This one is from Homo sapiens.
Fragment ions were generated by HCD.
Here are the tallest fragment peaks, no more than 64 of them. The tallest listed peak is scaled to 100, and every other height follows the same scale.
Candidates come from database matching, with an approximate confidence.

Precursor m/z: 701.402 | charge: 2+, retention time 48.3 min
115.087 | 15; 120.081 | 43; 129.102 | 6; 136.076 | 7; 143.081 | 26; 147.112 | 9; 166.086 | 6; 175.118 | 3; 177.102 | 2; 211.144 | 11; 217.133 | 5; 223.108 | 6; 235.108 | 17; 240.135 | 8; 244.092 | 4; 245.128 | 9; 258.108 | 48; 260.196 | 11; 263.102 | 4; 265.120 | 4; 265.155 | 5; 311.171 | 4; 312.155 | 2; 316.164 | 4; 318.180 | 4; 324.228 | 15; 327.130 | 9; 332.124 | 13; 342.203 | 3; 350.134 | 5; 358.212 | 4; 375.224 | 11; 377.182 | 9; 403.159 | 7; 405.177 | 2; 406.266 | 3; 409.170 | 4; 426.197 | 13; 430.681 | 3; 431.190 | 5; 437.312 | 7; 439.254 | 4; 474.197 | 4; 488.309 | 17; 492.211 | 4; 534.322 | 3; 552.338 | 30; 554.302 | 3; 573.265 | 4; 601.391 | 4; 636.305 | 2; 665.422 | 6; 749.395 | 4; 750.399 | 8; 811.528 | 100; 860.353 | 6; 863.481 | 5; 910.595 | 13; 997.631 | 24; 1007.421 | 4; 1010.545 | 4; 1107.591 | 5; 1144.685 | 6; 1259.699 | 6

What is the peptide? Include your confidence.
AADFSVPLIIDIK [near certain, 99%]

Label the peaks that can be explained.
y1 147.112
y2 260.196
y3 375.224
y4 488.309
y5 601.391
y7 811.528
y7++ 406.266
y8 910.595
y9 997.631
y10 1144.685
b2 143.081
b3 258.108
b4 405.177
b5 492.211
y1-H2O 129.102
b5-H2O 474.197
b6-H2O 573.265
a2 115.087
a4 377.182
internal PL 211.144
internal FS 235.108
internal DF 263.102
internal PLI 324.228
internal DFS-H2O 332.124
internal IID 342.203
internal DFS 350.134
internal PLII 437.312
internal PLIID 552.338
internal PLIIDI 665.422
immonium F 120.081

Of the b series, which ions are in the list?
b2, b3, b4 and b5.

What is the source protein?
Multifunctional protein CAD (CAD, P27708), residues 1419 to 1431.